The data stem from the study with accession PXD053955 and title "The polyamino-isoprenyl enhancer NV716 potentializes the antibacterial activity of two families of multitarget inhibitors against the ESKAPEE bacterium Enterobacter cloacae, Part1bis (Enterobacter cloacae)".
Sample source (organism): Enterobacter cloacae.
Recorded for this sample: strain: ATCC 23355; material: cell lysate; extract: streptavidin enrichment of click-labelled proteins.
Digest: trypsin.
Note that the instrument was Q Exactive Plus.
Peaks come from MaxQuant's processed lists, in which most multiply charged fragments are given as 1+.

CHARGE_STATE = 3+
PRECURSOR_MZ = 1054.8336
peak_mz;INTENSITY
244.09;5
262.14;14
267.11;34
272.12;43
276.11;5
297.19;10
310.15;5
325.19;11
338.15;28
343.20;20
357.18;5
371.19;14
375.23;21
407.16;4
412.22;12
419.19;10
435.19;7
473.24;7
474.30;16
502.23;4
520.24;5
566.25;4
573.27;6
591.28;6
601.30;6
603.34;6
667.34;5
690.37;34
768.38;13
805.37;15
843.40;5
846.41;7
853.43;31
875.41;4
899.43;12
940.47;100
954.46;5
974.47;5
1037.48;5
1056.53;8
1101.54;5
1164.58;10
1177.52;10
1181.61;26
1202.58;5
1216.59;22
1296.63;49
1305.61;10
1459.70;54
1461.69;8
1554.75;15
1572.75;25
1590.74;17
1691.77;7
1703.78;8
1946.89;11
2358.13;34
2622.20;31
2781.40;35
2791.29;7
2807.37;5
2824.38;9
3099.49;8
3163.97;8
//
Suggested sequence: VDGVFTADPAKDPSATMYDQLSYSEVLDK
P(correct): 99%
PTMs: none
Precursor error: +1.2 ppm
Bond coverage: 16 of 28
Protein match: Uridylate kinase (pyrH, A0A330EV04)
Residues: 167-195
Observed mass: 3161.479 Da
What each peak is:
262.14  y2 +DK
375.23  y3 +L
474.30  y4 +V
603.34  y5 +E
690.37  y6 +S
853.43  y7 +Y
940.47  y8 +S
1181.61  y10 +QL
1296.63  y11 +D
1459.70  y12 +Y
1590.74  y13 +M
1691.77  y14 +T
2358.13  y21
272.12  b3 +VDG
371.19  b4 +V
805.37  b8
1216.59  b12
1572.75  b16
1703.78  b17 +M
1164.58  y10-17
601.30  b6-18
1554.75  b16-18
843.40  b17-18(2+)
343.20  a4
244.09  int. DQ
297.19  int. PAK
357.18  int. DQL
407.16  int. YDQ
412.22  int. DPAK
419.19  int. DGVF
520.24  int. YDQL